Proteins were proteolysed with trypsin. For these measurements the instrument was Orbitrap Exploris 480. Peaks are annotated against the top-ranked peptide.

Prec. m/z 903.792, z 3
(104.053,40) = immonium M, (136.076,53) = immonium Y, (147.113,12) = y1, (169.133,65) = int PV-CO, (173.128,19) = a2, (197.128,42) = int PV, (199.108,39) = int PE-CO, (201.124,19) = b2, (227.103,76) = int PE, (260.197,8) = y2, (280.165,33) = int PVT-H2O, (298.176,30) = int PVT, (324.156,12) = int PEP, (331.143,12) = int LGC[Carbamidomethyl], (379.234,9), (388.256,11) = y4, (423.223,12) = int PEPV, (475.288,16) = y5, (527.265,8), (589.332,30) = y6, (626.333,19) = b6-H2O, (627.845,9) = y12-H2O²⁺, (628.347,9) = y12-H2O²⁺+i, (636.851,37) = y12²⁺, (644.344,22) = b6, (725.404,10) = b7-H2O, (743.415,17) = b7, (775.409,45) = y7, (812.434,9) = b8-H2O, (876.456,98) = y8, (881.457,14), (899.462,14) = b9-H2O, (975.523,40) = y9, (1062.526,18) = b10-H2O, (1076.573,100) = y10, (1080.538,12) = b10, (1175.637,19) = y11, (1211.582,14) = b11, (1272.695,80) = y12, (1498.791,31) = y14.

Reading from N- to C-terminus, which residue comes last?
Lysine, i.e. K.

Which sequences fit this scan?
VTLGC[Carbamidomethyl]LVSSYMPEPVTVTWNSGALK, 0.99